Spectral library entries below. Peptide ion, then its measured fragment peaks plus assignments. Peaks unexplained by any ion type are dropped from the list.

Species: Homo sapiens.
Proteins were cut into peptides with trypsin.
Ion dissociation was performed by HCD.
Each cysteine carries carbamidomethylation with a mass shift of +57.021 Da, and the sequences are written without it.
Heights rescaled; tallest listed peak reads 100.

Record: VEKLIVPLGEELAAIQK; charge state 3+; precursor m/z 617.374
* moz=958.5212; y=100; assignment=y(9)
* moz=530.3304; y=79; assignment=y(5)
* moz=682.4506; y=72; assignment=b(6)
* moz=643.4144; y=59; assignment=y(6)
* moz=459.2930; y=52; assignment=y(4)
* moz=772.4571; y=50; assignment=y(7)
* moz=584.8333; y=44; assignment=y(11)++
* moz=183.1494; y=39; assignment=int. PL-CO
* moz=258.1444; y=32; assignment=y(2)-NH3
* moz=583.3834; y=31; assignment=b(5)
* moz=129.1025; y=30; assignment=y(1)-H2O
* moz=388.2551; y=29; assignment=y(3)
* moz=275.1716; y=29; assignment=y(2)
* moz=470.2983; y=27; assignment=b(4)
* moz=211.1442; y=26; assignment=int. PL
* moz=454.3386; y=26; assignment=int. KLIV
* moz=187.0716; y=23; assignment=int. GE
* moz=1071.6047; y=23; assignment=y(10)
* moz=397.2088; y=22; assignment=int. PLGE
* moz=526.2513; y=19; assignment=int. PLGEE
* moz=147.1130; y=19; assignment=y(1)
* moz=390.2547; y=18; assignment=b(7)++
* moz=242.1506; y=17; assignment=int. IQ
* moz=257.1604; y=17; assignment=y(2)-H2O
* moz=901.4973; y=15; assignment=y(8)
* moz=1168.6616; y=15; assignment=y(11)
* moz=201.1235; y=13; assignment=a(2)
* moz=229.1182; y=13; assignment=b(2)
* moz=268.1657; y=12; assignment=int. PLG
* moz=316.1142; y=12; assignment=int. GEE
* moz=892.5933; y=12; assignment=b(8)
* moz=452.2835; y=11; assignment=b(4)-H2O
* moz=197.1288; y=10; assignment=int. VP
* moz=639.3349; y=10; assignment=int. PLGEEL
* moz=227.1753; y=10; assignment=int. LI
* moz=256.1660; y=10; assignment=int. LAA
* moz=1207.7009; y=9; assignment=b(11)
Confidence: 99%